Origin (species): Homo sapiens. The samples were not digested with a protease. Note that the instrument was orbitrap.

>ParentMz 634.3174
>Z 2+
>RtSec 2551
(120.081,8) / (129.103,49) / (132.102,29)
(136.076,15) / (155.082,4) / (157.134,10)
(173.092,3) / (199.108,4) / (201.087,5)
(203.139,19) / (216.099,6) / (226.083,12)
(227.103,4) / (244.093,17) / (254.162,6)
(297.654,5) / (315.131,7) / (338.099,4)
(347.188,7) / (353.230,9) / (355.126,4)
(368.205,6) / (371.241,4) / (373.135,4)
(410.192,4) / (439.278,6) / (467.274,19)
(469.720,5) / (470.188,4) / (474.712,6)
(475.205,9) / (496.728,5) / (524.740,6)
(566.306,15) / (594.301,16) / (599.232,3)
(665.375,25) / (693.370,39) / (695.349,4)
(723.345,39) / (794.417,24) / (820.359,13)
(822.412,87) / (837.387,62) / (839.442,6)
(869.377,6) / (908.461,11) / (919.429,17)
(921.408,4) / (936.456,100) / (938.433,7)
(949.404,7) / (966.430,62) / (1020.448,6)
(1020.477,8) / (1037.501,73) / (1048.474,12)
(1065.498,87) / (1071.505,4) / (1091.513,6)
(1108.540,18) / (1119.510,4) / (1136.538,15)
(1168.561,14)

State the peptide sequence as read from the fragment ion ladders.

Taking the precursor at m/z 634.3174 with its charge of 2+, we get a neutral mass of 1266.620 Da.

y-ion ladder, read starting at the C-terminus, from H2O plus a proton (19.018):
y1 132.102: +113.084 = L/I
y2 203.139: +71.037 = A
y 1071.505: +868.366 = an open gap
y 1168.561: +97.056 = P
Subtracting the last y ion from MH+: 99.07 = V

b ions: N-terminus first, starting mass one proton (1.007):
b 353.230: +352.223 = an open gap
b 467.274: +114.044 = N
b 693.370: +226.096 = a gap (could be E + P, in either order)
b 822.412: +129.042 = E
b 936.456: +114.044 = N
b 1065.498: +129.042 = E
b 1136.538: +71.040 = A
Gap from the last b ion to MH+ - H2O: 113.08 = L/I

Given the precursor mass, the b ion at 353.230 and the y ion at 1071.505 break bonds that are 156.10 apart: R

Combined: VPRN{226.096}ENEAL. These steps give only the mass of each gap. L = Leu or Ile.

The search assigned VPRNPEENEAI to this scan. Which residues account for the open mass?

226.096 = PE (calculated 226.095)
The peptide's calculated mass is 1266.620 Da.

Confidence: 99%
Peak annotations:
936.456,b8
1065.498,b9
822.412,b7
1037.501,a9
693.370,b6
723.345,internal PRNPEE
132.102,y1
665.375,a6
794.417,a7
203.139,y2
467.274,b4
1108.540,a10
244.093,internal EN
919.429,b8-NH3
594.301,internal PRNPE
1136.538,b10
1168.561,y10
1048.474,b9-NH3
226.083,internal EN-H2O
908.461,a8
353.230,b3
347.188,b6++
315.131,internal NEA
439.278,a4
524.740,b9-NH3++
254.162,internal PR
216.099,internal EN-CO
368.205,internal PRN
201.087,internal EA
227.103,internal PE
1119.510,b10-NH3
355.126,internal EEN-H2O
1071.505,y9
199.108,internal PE-CO
373.135,internal EEN
470.188,internal NPEE
173.092,internal EA-CO
599.232,internal PEENE